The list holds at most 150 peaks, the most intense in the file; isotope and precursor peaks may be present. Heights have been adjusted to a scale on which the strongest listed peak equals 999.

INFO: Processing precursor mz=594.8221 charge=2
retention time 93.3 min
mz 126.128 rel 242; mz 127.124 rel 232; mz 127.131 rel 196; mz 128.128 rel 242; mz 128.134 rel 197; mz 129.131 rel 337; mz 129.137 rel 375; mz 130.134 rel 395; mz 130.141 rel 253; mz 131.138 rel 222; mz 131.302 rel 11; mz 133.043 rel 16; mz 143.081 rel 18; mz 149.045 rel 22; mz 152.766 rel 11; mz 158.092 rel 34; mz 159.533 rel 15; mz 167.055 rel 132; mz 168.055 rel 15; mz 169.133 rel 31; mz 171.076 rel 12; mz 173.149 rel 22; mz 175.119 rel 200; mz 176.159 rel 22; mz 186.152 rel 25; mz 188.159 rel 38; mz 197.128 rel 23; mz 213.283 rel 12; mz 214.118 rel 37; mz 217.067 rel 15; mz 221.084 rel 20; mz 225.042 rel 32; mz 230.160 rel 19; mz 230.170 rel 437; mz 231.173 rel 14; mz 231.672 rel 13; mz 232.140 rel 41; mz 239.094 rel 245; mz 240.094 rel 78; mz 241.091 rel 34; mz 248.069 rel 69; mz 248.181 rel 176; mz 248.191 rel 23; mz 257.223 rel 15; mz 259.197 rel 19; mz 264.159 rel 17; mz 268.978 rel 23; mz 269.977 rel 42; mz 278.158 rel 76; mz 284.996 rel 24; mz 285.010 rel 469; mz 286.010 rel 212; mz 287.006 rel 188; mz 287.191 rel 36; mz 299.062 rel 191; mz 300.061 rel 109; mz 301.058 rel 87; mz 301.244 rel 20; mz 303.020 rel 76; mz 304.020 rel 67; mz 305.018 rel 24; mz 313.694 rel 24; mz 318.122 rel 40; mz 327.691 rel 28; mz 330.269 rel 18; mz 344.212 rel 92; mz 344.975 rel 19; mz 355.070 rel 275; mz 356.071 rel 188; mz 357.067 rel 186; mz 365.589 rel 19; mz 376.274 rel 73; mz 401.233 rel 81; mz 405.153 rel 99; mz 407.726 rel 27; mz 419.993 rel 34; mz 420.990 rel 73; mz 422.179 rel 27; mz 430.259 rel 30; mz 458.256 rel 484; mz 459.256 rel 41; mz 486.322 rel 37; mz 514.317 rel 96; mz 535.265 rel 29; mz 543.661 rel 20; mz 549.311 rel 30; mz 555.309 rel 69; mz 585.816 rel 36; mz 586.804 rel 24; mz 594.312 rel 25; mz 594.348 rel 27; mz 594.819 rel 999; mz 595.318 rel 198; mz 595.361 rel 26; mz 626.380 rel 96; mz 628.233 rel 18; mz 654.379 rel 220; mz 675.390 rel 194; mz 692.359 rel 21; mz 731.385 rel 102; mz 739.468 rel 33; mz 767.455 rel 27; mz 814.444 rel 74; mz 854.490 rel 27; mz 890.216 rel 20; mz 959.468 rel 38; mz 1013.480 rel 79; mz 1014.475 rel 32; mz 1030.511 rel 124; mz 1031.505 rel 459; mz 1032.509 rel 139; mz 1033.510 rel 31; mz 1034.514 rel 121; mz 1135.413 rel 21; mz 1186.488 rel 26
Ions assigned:
ion	m/z
y1	175.12
y3	422.18
y4	535.27
y6	731.39
b1	287.19
b2	344.21
b3	458.26
b4	555.31
b5	654.38
b6	767.46
b7	854.49
y1-NH3	158.09
y2-NH3	318.12
y3-NH3	405.15
a1	259.20
a3	430.26
a5	626.38
a6	739.47
precursor-H2O++	585.82
precursor++	594.82
imm. C(cam)	133.04
tag ion	230.17
reporter	126.13
reporter	127.12
reporter	127.13
reporter	128.13
reporter	128.13
reporter	129.13
reporter	129.14
reporter	130.13
reporter	130.14
reporter	131.14
tag ion M+1	231.17
b3 M+1	459.26
precursor++ M+1	595.32
Candidate: (tmt)-GGNPVISC(cam)R
Confidence in the match: 0.99
Elemental formula: C46[13C]4H86N15[15N]O15S | Calculated monoisotopic mass: 1187.6284 Da | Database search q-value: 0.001 | Source protein: SH2 domain-containing protein 3A (SH2D3A, Q9BRG2) | Organism: Homo sapiens | Order taken from the database: none

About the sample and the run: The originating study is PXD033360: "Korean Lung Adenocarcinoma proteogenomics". In terms of species, the sample is from Homo sapiens. Sample conditions: material: lung tissue; clinical group: never-smoker lung adenocarcinoma without EGFR or ALK alteration; extract: tryptic peptides, high-pH reversed-phase fraction, global proteome; fraction: 11. The digest was prepared with trypsin. Mass spectrometer: Q Exactive. Fragmentation method: HCD.